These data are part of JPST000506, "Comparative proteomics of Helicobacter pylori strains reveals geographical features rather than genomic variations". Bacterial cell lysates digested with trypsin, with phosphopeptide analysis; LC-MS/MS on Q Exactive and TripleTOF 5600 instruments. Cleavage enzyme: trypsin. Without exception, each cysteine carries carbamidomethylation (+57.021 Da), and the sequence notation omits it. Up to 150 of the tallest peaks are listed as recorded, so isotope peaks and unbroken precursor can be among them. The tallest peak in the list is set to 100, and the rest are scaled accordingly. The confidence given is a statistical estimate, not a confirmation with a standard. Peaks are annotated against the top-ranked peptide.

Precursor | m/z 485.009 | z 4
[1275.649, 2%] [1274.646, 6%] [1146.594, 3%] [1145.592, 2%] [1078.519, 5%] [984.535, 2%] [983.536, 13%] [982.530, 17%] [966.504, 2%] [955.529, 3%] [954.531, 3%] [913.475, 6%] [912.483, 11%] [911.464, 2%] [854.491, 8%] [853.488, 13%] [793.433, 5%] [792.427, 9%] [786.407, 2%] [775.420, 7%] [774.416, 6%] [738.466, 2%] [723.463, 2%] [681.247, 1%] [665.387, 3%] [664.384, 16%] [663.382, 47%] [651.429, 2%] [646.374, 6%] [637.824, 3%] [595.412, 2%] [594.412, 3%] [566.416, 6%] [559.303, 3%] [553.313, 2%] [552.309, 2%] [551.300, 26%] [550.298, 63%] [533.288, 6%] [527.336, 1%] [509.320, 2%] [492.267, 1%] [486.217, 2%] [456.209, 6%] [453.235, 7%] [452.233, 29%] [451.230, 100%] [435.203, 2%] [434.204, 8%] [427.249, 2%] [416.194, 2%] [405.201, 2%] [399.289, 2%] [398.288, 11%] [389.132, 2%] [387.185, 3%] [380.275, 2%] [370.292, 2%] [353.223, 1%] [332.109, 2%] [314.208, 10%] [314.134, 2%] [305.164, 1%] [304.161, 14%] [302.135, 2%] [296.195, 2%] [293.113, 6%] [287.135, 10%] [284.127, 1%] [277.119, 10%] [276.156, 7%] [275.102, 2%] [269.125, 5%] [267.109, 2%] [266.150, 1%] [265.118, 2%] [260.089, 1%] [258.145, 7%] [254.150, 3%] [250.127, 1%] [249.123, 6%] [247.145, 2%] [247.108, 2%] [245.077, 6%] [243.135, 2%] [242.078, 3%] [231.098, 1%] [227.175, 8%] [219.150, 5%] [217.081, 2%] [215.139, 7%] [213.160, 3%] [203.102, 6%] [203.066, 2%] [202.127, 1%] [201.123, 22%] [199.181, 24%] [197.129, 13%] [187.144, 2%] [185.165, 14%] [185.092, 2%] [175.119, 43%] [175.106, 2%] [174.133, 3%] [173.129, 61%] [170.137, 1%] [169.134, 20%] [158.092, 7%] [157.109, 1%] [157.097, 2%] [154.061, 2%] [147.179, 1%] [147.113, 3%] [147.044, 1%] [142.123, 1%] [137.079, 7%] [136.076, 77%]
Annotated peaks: 175.119 y(1) +R | 304.161 y(2) +E | 451.230 y(3) +F | 550.298 y(4) +V | 663.382 y(5) +L | 792.427 y(6) +E | 398.288 b(3) +RKL | 594.412 b(5) +PV | 651.429 b(6) +G | 738.466 b(7) +S | 853.488 b(8) +D | 427.249 b(8)²⁺ | 982.530 b(9) +E | 1145.592 b(10) +Y | 1274.646 b(11) +E | 637.824 b(11)²⁺ | 157.109 y(1)-H2O | 158.092 y(1)-NH3 | 287.135 y(2)-NH3 | 434.204 y(3)-NH3 | 774.416 y(6)-H2O | 380.275 b(3)-H2O | 370.292 a(3) | 566.416 a(5) | 954.531 a(9) | 157.097 internal VG | 169.134 internal PV-CO | 185.165 internal LV-CO | 197.129 internal PV | 203.066 internal SD | 213.160 internal LV | 215.139 internal EL-CO | 217.081 internal DE-CO | 219.150 internal VF-CO | 242.078 internal GSD-H2O | 243.135 internal EL | 245.077 internal DE | 247.145 internal VF | 249.123 internal FE-CO | 254.150 internal PVG | 260.089 internal GSD | 265.118 internal EY-CO | 275.102 internal EY-H2O | 277.119 internal FE | 293.113 internal EY | 332.109 internal SDE | 389.132 internal GSDE | 456.209 internal PVGSD | 136.076 Y immonium | 137.079 Y immonium isotope | 170.137 internal PV-CO isotope | 250.127 internal FE-CO isotope | 305.164 y(2) isotope | 399.289 b(3) isotope | 435.203 y(3)-NH3 isotope | 452.233 y(3) isotope | 453.235 y(3) 2nd isotope | 551.300 y(4) isotope | 552.309 y(4) 2nd isotope | 595.412 b(5) isotope | 664.384 y(5) isotope | 665.387 y(5) 2nd isotope | 793.433 y(6) isotope | 854.491 b(8) isotope | 955.529 a(9) isotope | 983.536 b(9) isotope | 984.535 b(9) 2nd isotope | 1146.594 b(10) isotope | 1275.649 b(11) isotope
First choice: RKLPVGSDEYELVFER (near certain, 99%)
Modified residues: none
Explained intensity: 74%
Measured neutral mass: 1936.007 Da